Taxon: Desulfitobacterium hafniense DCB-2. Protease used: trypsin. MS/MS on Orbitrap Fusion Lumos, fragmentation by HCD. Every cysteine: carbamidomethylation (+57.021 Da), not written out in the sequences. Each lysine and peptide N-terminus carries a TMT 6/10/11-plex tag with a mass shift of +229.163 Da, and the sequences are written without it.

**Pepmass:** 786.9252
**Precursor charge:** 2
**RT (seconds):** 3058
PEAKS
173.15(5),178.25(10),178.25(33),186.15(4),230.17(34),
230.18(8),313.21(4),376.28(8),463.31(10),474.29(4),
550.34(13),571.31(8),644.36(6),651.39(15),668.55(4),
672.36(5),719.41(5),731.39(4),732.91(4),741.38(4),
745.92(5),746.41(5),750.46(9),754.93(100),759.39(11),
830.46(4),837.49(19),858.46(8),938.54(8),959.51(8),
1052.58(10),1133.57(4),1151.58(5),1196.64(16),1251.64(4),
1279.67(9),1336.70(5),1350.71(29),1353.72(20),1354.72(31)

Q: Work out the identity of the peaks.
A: y1+ 376.28 | y2+ 463.31 | y3+ 550.34 | y4+ 651.39 | y5+ 750.46 | y6+ 837.49 | y7+ 938.54 | y8+ 1052.58 | y10+ 1196.64 | b4-CH4SO+ 571.31 | b5-CH4SO+ 672.36 | b6-CH4SO+ 759.39 | b7-CH4SO+ 858.46 | b8-CH4SO+ 959.51 | b10-CH4SO+ 1133.57 | precursor-CH4SO++ 754.93 | intact tag 230.17

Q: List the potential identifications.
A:
#1 M(ox)GSNTSVTSSK - near certain, 99%

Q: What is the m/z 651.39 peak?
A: It is y4+ at m/z 651.39: the last 4 residues (TSSK), charge 1+.

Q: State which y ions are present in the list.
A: y1, y2, y3, y4, y5, y6, y7, y8 and y10.

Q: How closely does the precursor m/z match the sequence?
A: Referenced to the computed m/z of 786.9188, the error is +8.1 ppm.

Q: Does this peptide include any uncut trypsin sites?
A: Missed cleavages: none.